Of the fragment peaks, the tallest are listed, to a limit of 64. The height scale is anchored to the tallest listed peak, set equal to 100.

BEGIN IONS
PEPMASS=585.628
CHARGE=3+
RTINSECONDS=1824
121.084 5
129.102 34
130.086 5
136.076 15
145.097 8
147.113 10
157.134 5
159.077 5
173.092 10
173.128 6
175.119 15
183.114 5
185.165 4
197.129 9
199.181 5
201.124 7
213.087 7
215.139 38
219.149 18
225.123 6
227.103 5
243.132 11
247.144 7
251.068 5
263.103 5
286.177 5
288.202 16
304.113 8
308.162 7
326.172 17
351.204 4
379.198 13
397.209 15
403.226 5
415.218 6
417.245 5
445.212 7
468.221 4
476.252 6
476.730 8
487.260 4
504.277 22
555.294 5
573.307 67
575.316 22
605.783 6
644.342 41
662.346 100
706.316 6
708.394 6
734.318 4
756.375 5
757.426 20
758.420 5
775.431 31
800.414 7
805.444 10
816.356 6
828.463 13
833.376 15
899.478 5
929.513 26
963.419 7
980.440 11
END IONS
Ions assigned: 175.119 y1, 288.202 y2, 417.245 y3, 504.277 y4, 575.316 y5, 662.346 y6, 775.431 y7, 247.144 b2, 833.376 b8, 980.440 b9, 644.342 y6-H2O, 757.426 y7-H2O, 816.356 b8-NH3, 963.419 b9-NH3, 219.149 a2, 159.077 internal SA, 173.128 internal IS-CO, 183.114 internal IS-H2O, 201.124 internal IS, 263.103 internal FD
Leading candidate: VFDKDGNGFISASELR, probability 99%
Elemental formula: C77H119N21O26
Bond coverage: 9 of 15
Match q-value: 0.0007
Observed mass: 1753.862 Da
Order not fixed by the main ion series: V1-F2, D3-G8
Further peaks fit a co-eluting peptide: EITALAPPTMK (2+), giving 147.113 y1, 243.132 b2, 379.198 y3, 415.218 b4, 476.252 y4, 573.307 y5, 828.463 y8, 929.513 y9

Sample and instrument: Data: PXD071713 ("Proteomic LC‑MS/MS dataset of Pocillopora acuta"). Species sampled: Pocillopora acuta. Sample details: material: whole larvae (pool of 10); time: planula larva. Protease: trypsin. Instrument used: Q Exactive HF. Fragmentation used: HCD.